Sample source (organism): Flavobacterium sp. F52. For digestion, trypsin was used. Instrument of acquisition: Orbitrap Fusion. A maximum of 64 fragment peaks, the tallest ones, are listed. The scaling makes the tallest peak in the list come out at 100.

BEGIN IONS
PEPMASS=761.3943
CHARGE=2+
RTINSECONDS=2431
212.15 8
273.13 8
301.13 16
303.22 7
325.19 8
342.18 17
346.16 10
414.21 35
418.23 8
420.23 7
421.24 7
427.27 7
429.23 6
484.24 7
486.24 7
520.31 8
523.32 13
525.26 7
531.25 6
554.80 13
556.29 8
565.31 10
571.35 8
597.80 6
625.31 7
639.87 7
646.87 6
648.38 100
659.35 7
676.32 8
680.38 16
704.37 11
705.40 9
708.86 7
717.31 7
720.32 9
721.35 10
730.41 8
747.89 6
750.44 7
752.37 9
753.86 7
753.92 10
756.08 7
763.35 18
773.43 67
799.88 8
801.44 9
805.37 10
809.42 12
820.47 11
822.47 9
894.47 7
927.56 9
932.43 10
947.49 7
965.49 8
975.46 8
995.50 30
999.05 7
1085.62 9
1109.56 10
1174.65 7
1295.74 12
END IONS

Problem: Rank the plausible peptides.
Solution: NWLIWETEFKR
Est. probability: 99%
Alternative assignments: none in contention

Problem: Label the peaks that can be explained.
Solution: 273.13 a2; 301.13 b2; 303.22 y2; 414.21 b3; 554.80 y8++; 680.38 y5; 704.37 y10++; 809.42 y6; 995.50 y7

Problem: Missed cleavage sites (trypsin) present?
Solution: Yes: after K10 (1 in all).

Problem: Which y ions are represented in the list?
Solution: y2, y5, y6, y7, y8 and y10.

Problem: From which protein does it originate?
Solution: Histidine biosynthesis bifunctional protein HisB (hisB, A0ABY0LNE9, Flavobacterium anhuiense), residues 298 to 308.